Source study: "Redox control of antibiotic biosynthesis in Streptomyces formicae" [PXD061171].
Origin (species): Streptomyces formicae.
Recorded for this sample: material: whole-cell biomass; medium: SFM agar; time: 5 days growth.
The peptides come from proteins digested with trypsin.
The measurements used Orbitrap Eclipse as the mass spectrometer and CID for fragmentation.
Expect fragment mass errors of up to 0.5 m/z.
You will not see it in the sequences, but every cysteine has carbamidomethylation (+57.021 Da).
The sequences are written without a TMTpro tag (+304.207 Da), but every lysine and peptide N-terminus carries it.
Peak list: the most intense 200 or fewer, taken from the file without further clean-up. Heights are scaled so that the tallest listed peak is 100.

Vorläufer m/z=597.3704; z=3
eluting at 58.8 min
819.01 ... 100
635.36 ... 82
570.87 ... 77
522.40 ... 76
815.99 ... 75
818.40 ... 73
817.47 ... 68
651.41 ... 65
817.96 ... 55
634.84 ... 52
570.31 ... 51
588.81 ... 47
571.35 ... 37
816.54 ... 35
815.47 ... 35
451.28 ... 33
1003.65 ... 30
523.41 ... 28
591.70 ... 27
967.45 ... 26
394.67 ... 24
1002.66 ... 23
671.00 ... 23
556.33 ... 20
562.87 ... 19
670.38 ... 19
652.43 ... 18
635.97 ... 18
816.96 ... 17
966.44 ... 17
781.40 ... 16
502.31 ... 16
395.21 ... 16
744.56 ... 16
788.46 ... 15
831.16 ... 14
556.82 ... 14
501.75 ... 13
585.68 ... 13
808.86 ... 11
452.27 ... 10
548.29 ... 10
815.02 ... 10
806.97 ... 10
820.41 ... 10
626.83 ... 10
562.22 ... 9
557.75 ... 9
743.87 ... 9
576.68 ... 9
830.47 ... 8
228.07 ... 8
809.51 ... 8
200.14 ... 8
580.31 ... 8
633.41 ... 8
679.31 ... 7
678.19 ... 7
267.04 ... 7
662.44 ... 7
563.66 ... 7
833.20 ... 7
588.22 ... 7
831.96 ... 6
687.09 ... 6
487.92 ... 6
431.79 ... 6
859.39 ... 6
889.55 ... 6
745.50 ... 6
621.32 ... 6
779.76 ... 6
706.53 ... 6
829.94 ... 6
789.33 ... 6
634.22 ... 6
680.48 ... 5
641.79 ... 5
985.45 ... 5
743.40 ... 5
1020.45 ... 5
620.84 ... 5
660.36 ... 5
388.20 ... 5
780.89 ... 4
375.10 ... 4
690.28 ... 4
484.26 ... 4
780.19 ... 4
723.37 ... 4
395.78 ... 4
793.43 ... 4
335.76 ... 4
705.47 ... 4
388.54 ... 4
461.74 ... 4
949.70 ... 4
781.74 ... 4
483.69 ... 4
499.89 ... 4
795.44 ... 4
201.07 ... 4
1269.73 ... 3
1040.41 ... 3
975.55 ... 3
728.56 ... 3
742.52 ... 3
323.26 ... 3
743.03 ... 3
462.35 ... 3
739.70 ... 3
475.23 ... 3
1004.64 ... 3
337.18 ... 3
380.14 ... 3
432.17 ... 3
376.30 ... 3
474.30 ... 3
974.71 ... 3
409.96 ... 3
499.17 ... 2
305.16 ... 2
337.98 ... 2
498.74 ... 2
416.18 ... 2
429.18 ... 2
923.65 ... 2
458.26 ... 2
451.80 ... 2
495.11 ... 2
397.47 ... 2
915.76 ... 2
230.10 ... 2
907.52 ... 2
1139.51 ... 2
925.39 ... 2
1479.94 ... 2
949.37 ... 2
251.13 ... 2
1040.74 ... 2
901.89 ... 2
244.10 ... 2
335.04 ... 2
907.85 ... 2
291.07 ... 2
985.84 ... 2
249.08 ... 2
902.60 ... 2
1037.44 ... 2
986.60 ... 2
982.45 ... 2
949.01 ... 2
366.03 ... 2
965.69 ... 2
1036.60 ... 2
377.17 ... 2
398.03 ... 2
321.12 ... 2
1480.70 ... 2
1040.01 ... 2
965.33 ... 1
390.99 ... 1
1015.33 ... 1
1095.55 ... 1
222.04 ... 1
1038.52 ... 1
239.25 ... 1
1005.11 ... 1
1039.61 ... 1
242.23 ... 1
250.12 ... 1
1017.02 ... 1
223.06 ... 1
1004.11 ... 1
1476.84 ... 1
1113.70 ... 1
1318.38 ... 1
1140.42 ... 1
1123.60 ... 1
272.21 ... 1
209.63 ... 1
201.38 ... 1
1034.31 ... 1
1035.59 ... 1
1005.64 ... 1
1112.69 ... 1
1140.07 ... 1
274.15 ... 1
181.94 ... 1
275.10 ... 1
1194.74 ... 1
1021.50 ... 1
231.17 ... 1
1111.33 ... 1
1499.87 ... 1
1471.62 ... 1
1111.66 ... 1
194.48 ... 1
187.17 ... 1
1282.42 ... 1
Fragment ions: 394.67: y4 2+, 451.28: y1 or y5 2+, 502.31: b6 2+, 522.40: y2, 523.41: y2 isotope, 556.33: y7 2+, 570.31: b7 2+, 633.41: y3-H2O, 635.36: b8 2+, 651.41: y3, 652.43: y3 isotope, 670.38: b9 2+, 679.31: b3, 788.46: y4, 789.33: y4 isotope, 889.55: b5, 1002.66: b6
Ranked matches: {"RFAPLLHEAK": "secure"}
Modified residues: only the fixed ones
Molecular formula: C71[13C]14H138N18[15N]4O19
Theoretical neutral mass: 1789.0860 Da
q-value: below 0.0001
Protein match: Myo-inositol 2-dehydrogenase (KY5_0161c, A0A291Q0G0)
Position in protein: 532-541
Taxon: Streptomyces formicae
Observed mass: 1789.089 Da